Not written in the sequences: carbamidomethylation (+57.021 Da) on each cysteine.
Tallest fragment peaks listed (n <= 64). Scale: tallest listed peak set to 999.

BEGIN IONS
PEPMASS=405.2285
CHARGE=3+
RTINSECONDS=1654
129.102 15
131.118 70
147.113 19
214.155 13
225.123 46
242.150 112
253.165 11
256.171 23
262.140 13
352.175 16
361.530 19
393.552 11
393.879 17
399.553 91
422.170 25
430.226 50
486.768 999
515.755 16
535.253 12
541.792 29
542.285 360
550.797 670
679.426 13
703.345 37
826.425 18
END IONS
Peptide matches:
1. LQLRPAICDK - 99%
Mods: only the fixed ones
Theoretical neutral mass: 1212.6649 Da
Precursor mass error: -1.0 ppm
Observed mass: 1212.664 Da
Stretches of unproven order: P5-A6
Peak identities: y1-H2O (129.102), y1 (147.113), a2 (214.155), b2-NH3 (225.123), b2 (242.150), b4^2 (256.171), y2 (262.140), y6^2 (352.175), prec-NH3^3 (399.553), y3 (422.170), y7^2 (430.226), y8^2 (486.768), y4 (535.253), y9-H2O^2 (541.792), y9-NH3^2 (542.285), y9^2 (550.797), b6 (679.426), y6 (703.345)

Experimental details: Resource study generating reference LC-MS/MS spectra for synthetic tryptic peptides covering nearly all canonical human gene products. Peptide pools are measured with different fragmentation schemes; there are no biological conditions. Sample details: run type: standard. The spectra were recorded with HCD fragmentation. Origin: chemical peptide synthesis.